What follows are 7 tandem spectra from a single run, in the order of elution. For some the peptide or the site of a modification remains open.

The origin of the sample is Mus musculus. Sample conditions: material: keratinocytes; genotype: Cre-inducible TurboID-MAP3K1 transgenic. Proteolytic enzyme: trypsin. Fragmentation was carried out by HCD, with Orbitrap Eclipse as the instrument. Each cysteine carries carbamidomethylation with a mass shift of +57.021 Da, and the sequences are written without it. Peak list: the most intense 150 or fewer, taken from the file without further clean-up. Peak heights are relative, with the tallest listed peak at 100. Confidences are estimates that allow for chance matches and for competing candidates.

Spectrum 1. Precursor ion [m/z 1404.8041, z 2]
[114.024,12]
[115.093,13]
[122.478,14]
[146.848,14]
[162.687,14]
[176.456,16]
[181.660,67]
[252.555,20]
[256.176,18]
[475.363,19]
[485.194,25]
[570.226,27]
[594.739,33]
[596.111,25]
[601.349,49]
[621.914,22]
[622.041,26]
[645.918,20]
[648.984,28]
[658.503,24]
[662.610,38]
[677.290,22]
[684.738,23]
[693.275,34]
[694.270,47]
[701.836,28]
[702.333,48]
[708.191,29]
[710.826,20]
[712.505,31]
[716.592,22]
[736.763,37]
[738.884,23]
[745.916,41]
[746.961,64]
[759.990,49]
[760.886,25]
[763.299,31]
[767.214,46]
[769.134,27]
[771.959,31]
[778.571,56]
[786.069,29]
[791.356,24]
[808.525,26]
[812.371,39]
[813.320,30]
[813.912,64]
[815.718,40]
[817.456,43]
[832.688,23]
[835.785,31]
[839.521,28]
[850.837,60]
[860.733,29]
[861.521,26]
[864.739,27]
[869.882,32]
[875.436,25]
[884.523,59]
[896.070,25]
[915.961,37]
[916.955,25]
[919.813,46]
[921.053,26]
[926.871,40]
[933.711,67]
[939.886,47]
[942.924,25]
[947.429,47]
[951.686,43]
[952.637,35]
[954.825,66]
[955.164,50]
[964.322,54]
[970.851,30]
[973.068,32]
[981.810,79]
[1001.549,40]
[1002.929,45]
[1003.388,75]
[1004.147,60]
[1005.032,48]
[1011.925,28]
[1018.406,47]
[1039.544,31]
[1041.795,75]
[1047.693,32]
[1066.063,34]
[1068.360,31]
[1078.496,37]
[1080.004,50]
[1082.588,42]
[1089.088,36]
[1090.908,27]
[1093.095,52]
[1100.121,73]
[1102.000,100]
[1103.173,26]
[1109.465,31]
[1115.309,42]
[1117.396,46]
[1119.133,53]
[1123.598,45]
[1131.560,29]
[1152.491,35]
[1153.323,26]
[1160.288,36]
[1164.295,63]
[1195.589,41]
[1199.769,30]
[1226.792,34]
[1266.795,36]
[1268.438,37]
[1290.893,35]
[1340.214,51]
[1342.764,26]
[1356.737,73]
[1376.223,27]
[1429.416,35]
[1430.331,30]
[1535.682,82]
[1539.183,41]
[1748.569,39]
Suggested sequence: unidentified
Observed mass: 2807.594 Da

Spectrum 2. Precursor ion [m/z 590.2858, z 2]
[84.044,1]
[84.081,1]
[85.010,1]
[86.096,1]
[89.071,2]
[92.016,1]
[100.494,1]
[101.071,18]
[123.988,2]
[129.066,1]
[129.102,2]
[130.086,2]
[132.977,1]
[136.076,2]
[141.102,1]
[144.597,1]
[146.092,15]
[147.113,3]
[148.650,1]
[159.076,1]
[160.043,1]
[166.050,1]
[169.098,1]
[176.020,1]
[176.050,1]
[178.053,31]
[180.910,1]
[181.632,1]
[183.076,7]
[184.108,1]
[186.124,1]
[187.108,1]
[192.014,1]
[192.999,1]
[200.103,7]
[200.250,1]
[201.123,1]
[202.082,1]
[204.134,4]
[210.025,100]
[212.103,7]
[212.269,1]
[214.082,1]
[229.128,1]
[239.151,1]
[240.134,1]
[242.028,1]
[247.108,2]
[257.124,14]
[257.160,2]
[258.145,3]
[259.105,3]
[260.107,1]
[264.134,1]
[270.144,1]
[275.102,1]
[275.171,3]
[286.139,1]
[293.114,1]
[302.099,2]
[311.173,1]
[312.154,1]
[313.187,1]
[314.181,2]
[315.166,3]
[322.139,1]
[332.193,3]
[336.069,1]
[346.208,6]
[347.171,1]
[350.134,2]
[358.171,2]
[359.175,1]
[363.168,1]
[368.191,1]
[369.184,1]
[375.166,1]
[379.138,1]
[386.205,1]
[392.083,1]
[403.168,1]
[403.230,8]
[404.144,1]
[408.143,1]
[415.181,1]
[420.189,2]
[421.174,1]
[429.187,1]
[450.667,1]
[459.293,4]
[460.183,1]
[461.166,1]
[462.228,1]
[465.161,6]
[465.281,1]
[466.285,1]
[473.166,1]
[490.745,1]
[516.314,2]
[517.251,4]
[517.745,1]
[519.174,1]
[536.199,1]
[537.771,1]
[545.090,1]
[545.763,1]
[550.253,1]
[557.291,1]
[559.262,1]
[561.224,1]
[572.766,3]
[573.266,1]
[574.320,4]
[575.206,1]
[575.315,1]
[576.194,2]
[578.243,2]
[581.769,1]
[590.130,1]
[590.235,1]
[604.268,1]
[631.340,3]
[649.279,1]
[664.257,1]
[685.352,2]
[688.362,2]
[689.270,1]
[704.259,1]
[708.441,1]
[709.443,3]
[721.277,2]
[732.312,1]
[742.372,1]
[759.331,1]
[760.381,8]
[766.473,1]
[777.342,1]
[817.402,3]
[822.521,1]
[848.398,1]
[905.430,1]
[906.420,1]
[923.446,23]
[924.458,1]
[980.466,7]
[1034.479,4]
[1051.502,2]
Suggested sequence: GAAGTWTSKTEA, probability 90%
Mods: none | Precursor error: +0.2 ppm | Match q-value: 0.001 | Organism: Mus musculus | Observed mass: 1178.557 Da
Assignments:
84.044 imm. E-18
84.081 imm. K-17
101.071 a2
129.066 b2
200.103 b3
229.128 a4
257.124 b4
358.171 b5
359.175 b5 13C
375.166 internal WTS
462.228 y8^2
517.745 y10-17^2
545.763 b11^2
581.769 p-17^2
905.430 y8-18
906.420 y8-17
923.446 y8
980.466 y9
1034.479 y10-17
1051.502 y10

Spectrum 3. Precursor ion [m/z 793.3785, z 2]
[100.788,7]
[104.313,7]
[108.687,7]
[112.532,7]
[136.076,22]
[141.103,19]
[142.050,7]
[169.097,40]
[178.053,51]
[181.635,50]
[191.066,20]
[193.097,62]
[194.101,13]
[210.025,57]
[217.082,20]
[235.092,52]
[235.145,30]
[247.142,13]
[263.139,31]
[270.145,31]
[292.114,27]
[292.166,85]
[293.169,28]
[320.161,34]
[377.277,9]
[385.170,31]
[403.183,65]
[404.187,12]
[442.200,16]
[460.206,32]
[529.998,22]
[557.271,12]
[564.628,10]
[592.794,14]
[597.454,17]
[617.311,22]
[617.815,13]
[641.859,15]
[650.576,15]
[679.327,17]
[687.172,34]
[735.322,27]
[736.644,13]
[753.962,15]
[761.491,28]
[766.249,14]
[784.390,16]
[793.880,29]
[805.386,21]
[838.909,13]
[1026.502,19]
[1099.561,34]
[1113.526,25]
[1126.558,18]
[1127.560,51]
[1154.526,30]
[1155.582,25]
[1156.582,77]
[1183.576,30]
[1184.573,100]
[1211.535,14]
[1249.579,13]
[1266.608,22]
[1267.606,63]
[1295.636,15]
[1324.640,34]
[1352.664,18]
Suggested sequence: not identified
Observed mass: 1584.742 Da

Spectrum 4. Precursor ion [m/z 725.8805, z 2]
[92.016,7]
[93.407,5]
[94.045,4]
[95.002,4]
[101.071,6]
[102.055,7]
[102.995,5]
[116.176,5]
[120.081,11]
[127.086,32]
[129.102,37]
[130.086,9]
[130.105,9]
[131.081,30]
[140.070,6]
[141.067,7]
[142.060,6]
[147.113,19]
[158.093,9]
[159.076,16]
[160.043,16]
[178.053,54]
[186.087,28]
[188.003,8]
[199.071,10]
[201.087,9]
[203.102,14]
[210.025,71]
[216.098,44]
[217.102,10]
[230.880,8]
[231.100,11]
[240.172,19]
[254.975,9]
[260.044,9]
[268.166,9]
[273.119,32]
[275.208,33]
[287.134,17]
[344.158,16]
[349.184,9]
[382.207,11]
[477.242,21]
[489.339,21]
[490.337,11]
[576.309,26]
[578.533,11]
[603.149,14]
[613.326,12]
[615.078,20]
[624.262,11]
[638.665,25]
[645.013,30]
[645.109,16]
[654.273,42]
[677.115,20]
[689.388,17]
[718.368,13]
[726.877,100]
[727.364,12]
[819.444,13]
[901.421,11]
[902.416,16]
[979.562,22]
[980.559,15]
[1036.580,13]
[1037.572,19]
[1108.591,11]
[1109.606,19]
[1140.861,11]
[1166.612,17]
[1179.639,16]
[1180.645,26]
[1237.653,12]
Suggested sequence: not identified
Observed mass: 1449.746 Da

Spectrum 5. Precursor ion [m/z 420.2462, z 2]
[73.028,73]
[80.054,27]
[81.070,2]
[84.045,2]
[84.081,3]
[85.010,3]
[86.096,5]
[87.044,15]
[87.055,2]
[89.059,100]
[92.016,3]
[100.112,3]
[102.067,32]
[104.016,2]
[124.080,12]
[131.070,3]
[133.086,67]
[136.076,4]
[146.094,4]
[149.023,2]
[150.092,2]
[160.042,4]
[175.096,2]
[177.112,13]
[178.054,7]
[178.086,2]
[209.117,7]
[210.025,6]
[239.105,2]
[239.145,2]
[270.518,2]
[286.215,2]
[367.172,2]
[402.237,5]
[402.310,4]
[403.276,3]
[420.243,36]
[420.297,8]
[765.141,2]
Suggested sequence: not identified
Observed mass: 838.478 Da

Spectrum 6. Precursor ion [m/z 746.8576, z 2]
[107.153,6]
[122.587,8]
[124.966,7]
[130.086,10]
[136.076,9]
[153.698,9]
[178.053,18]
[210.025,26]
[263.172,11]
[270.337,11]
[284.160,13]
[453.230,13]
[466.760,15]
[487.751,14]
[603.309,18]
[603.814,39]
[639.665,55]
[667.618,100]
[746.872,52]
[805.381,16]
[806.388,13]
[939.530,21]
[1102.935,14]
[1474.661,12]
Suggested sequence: unknown
Observed mass: 1491.701 Da

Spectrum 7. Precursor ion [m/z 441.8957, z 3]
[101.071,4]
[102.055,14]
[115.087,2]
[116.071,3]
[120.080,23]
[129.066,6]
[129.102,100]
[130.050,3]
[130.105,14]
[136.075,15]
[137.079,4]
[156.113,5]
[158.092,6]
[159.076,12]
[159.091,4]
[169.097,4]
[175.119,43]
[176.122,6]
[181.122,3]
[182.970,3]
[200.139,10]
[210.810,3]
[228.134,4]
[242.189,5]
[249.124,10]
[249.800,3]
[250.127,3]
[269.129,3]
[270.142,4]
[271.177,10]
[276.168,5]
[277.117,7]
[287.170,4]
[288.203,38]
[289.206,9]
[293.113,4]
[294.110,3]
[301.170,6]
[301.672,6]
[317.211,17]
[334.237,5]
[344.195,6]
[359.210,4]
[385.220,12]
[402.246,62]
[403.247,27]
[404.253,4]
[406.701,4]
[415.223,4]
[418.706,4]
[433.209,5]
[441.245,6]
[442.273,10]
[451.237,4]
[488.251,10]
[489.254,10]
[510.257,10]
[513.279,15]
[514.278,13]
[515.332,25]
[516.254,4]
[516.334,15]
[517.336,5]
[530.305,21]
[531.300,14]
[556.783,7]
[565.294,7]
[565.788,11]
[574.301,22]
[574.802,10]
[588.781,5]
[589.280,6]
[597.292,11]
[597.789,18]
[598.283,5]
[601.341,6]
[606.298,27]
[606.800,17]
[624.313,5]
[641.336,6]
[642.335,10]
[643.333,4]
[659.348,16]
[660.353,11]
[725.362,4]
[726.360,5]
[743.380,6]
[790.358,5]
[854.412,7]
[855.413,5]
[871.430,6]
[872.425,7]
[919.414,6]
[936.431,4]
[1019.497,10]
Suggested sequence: unassigned
Observed mass: 1322.665 Da